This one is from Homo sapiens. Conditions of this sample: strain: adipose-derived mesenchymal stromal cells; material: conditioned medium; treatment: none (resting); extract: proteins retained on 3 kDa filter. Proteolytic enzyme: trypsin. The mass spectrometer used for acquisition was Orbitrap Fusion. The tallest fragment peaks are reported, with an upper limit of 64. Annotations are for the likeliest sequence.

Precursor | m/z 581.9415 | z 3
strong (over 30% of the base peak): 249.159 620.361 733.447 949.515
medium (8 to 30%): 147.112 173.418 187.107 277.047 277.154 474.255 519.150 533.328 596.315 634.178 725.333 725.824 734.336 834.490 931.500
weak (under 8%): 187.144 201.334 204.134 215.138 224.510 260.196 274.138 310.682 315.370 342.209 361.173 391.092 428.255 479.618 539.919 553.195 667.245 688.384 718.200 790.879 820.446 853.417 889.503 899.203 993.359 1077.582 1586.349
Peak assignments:
y1+	147.112
y2+	260.196
y4+	533.328
y5+	620.361
y5++	310.682
y6+	733.447
y7+	834.490
y8+	949.515
y9+	1077.582
y10++	596.315
y12++	734.336
y13++	790.879
b2+	277.154
b4+	553.195
b5+	667.245
y3-NH3++	215.138
y8-H2O+	931.500
y12-H2O++	725.333
y12-NH3++	725.824
b8-H2O+	993.359
a2+	249.159
int SK[Carboxymethyl]	274.138
int C[Carboxymethyl]D	277.047
int SSK[Carboxymethyl]	361.173
int C[Carboxymethyl]DN	391.092
int ISSK[Carboxymethyl]	474.255
int C[Carboxymethyl]DNQ	519.150
Call: YIC[Carboxymethyl]DNQDTISSK[Carboxymethyl]LK (confidence 75%)
Observed mass: 1742.803 Da